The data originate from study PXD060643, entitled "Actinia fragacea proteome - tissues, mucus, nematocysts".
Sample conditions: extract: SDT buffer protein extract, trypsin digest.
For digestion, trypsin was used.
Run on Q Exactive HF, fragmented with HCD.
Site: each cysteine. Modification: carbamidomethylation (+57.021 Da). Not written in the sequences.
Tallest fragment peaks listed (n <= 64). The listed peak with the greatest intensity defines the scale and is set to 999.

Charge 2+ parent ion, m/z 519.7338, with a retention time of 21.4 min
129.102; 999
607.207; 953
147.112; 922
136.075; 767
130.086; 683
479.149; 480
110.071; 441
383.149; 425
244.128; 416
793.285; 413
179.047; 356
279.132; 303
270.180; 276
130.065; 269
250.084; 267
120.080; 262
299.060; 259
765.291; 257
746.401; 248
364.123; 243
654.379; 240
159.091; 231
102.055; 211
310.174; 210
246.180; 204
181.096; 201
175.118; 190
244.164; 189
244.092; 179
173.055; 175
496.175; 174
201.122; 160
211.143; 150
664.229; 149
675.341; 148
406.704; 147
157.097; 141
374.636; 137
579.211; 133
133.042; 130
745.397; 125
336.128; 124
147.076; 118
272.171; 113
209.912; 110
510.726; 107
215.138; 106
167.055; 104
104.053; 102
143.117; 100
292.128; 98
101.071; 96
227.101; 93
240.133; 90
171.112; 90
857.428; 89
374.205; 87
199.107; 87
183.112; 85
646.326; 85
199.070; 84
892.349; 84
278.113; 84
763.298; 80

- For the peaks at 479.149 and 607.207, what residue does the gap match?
  A difference of 128.058 is observed; it matches glutamine (Q), residue mass 128.059.

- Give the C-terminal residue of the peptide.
  That is lysine (K).

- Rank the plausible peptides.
  (pyro)-QDHDQWVK
Match confidence: very strong

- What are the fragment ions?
  y1 at 147.112; y2 at 246.180; y5 at 675.341; y6 2+ at 406.704; b3 at 364.123; b4 at 479.149; b5 at 607.207; b6 at 793.285; b7 at 892.349; y1-H2O at 129.102; y1-NH3 at 130.086; a2 at 199.070; a3 at 336.128; a5 at 579.211; a6 at 765.291; parent-H2O 2+ at 510.726; internal DHDQ at 496.175; Q immonium at 101.071; H immonium at 110.071; W immonium at 159.091